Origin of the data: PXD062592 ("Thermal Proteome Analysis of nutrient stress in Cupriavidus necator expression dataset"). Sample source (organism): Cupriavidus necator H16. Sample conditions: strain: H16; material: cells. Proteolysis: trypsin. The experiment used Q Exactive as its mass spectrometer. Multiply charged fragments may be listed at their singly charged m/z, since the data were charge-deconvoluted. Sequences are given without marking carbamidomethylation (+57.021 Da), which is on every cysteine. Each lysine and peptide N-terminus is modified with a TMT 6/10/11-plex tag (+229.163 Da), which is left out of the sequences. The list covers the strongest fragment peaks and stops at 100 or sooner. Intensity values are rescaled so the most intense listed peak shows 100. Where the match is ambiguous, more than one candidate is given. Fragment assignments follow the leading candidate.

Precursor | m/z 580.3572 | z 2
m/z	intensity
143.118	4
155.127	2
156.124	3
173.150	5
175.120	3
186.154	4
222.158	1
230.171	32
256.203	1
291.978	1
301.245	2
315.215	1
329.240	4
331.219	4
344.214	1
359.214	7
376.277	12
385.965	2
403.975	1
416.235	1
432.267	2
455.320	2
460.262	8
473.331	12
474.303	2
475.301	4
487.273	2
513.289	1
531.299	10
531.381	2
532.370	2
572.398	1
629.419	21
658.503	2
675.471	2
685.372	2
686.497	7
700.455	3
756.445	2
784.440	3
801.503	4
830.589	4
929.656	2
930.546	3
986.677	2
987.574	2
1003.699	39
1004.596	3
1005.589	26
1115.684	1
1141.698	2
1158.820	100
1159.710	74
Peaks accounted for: y1 +K at 376.277; y3 +GV at 532.370; y4 +P at 629.419; y4^2 at 315.215; y5 +A at 700.455; y6 +T at 801.503; b1 +E at 359.214; b2 +T at 460.262; b3 +A at 531.299; b5 +PG at 685.372; b6 +V at 784.440; b3-H2O at 513.289; a1 at 331.219; a2 at 432.267; a6 at 756.445; p at 1159.710; cleaved tag at 230.171
First choice: ETAPGVK (prob. 0.99)
Monoisotopic mass: 1158.7014 Da | Backbone bonds with an ion: 6 of 6 | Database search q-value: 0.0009 | Protein's organism: Cupriavidus necator | Neutral mass: 1158.700 Da | Cleavage: one end was not made by the enzyme | Stretches of unproven order: none